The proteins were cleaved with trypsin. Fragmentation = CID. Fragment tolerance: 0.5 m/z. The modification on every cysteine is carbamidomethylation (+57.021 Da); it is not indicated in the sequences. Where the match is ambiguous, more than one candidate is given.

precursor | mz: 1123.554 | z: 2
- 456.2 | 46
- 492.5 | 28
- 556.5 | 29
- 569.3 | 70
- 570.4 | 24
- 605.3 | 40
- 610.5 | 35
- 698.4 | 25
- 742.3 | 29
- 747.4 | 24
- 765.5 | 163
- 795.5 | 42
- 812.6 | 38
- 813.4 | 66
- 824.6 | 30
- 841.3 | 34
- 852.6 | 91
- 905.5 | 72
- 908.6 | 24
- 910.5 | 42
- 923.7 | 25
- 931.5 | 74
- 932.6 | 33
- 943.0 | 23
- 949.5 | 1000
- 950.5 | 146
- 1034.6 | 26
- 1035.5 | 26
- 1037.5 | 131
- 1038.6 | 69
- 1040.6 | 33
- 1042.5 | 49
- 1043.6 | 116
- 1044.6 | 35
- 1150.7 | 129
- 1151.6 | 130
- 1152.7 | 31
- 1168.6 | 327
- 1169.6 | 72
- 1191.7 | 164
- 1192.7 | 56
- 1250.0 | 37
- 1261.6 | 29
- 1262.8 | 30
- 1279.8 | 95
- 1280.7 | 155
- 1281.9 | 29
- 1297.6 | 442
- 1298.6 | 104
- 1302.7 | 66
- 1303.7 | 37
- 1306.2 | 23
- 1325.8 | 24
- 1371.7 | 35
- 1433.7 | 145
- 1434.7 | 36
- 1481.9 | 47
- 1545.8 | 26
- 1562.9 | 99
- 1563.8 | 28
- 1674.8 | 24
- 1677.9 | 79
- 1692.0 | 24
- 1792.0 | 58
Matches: {"EVVDLQENQIEPSPVLGNEH": 0.99}
Modified residues: none | Chemical formula: C96H152N26O36 | Intensity explained: 79% | Bonds covered: 9 of 19 | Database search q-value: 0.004 | From protein: Response regulator (B9G79_02140, A0A1Z3N4Y8) | Observed mass: 2245.093 Da | Specificity: one end was not made by the enzyme
Fragment matches: 456.2 [y4]; 569.3 [y5]; 570.4 [y5 isotope]; 747.4 [y7-H2O]; 765.5 [y7]; 795.5 [b7-H2O]; 813.4 [b7]; 852.6 [y8]; 910.5 [b8-NH3]; 931.5 [y9-H2O]; 932.6 [y9-H2O isotope]; 949.5 [y9]; 950.5 [y9 isotope]; 1037.5 [b9-H2O]; 1150.7 [b10-H2O]; 1151.6 [b10-NH3]; 1152.7 [b10-NH3 isotope]; 1168.6 [b10]; 1169.6 [b10 isotope]; 1191.7 [y11]; 1192.7 [y11 isotope]; 1279.8 [b11-H2O]; 1280.7 [b11-NH3]; 1281.9 [b11-NH3 isotope]; 1297.6 [b11]; 1298.6 [b11 isotope]; 1302.7 [y12-NH3]; 1303.7 [y12-NH3 isotope]; 1433.7 [y13]; 1434.7 [y13 isotope]; 1545.8 [y14-NH3]; 1562.9 [y14]; 1563.8 [y14 isotope]; 1677.9 [b15]